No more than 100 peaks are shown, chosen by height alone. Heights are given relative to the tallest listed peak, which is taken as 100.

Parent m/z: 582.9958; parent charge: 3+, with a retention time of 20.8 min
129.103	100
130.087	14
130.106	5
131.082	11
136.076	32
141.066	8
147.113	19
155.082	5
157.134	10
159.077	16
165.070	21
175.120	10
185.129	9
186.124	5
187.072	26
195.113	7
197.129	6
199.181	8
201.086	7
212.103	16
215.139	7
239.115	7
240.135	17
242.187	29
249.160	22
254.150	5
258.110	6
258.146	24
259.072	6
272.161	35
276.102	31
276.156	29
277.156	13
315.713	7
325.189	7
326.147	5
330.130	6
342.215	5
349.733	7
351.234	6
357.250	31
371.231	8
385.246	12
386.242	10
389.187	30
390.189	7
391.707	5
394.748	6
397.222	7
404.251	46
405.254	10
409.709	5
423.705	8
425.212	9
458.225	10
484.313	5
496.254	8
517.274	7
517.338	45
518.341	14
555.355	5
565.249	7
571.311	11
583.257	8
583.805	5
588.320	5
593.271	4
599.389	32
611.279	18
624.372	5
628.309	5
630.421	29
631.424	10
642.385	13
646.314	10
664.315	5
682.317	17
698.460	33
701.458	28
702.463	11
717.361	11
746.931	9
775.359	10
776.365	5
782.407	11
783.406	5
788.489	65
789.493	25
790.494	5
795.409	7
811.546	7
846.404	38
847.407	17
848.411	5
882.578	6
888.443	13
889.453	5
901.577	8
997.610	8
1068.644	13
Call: M(+15.99)QIKAEEISAIIKEK
Confidence in the match: 99%
Close rivals: none
Modifications: oxidation on M1; Elemental formula: C76H135N19O25S; Calculated mass: 1745.9597 Da; Mass error: +3.3 ppm; Matched intensity: 56%; Protein match: ATP synthase subunit alpha (atpA, A0A0K2G725); Organism: Nitrospira moscoviensis; Order taken from the database: M1-Q2, K4-A5
Peak annotations: 129.103 [y1-H2O]; 788.489 [y7]; 404.251 [y3]; 517.338 [y4]; 846.404 [b7]; 272.161 [internal-ISA]; 276.102 [b2]; 389.187 [b3]; 630.421 [y5]; 276.156 [y2]; 701.458 [y6]; 789.493 [y7 M+1]; 258.146 [y2-H2O]; 147.113 [y1]; 847.407 [b7 M+1]; 212.103 [b2-CH4SO]; 130.087 [y1-NH3]; 518.341 [y4 M+1]; 385.246 [internal-ISAI]; 717.361 [b6]; 702.463 [y6 M+1]; 782.407 [b7-CH4SO]; 458.225 [internal-KAEE]; 405.254 [y3 M+1]; 631.424 [y5 M+1]; 386.242 [y3-H2O]; 423.705 [b7(2+)]; 371.231 [internal-IKE]; 901.577 [y8]; 315.713 [y5(2+)]; 390.189 [b3 M+1]; 325.189 [b3-CH4SO]; 259.072 [b2-NH3]; 394.748 [y7(2+)]; 351.234 [y6(2+)]; 330.130 [internal-AEE]; 783.406 [b7-CH4SO M+1]; 254.150 [internal-ISA-H2O]; 588.320 [b5]; 130.106 [y1-H2O M+1]; 484.313 [internal-IIKE]; 848.411 [b7 M+2]; 790.494 [y7 M+2]
Likely interfering peptide: YLIEEGGIDR (2+), giving 175.120 [y1]; 277.156 [b2]; 517.274 [y5]; 646.314 [y6]; 775.359 [y7]; 888.443 [y8]

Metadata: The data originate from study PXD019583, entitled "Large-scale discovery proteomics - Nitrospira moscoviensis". organism=Nitrospira moscoviensis. Recorded for this sample: strain: M-1; genome: NZ_CP011801.1; material: cells; medium: NOB mineral salts medium with nitrite; setting: membrane bioreactor, steady state; extract: membrane protein fraction (DDM solubilised). The digestion used trypsin. MS instrument: Q Exactive.